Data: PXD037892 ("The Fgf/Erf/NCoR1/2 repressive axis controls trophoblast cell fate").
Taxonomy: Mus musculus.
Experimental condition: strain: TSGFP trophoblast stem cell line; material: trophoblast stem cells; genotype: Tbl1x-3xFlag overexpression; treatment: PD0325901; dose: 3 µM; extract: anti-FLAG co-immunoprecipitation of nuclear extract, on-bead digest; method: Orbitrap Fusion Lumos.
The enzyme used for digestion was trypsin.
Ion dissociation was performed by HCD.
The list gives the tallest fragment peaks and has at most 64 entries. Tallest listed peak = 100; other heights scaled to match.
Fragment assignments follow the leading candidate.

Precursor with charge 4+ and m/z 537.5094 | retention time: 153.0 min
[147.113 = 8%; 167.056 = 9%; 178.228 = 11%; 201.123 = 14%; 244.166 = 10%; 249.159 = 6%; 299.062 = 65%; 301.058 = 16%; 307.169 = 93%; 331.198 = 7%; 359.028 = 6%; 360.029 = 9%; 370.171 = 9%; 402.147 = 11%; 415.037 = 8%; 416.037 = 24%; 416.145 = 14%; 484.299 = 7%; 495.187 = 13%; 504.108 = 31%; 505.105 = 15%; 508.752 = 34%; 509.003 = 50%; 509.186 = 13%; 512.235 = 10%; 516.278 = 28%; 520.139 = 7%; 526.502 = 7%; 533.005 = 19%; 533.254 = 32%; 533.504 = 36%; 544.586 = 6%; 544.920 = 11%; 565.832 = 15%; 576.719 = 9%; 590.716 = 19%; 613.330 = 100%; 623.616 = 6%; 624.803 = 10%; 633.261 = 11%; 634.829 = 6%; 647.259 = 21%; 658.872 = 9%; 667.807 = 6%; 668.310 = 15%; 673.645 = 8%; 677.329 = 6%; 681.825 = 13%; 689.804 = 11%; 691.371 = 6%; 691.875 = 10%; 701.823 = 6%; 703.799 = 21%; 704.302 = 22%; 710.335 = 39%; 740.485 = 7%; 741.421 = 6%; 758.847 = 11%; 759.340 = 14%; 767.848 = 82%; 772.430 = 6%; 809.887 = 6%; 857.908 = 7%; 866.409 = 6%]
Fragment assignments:
| m/z | ion |
|---|---|
| 147.113 | y1 |
| 244.166 | y2 |
| 331.198 | y3 |
| 516.278 | y5 |
| 613.330 | y6 |
| 307.169 | y6^2+ |
| 741.421 | y7 |
| 767.848 | b12^2+ |
| 758.847 | b12-H2O^2+ |
| 759.340 | b12-NH3^2+ |
| 533.005 | parent-H2O^4+ |
| 533.254 | parent-NH3^4+ |
| 370.171 | PGQS internal |
| 533.504 | parent-NH3^4+ M+1 |
First choice: NGNTYLEWYLQKPGQSPK, carrying an aluminium ion in place of three protons (+23.958 Da) at an undetermined site
Certainty: tentative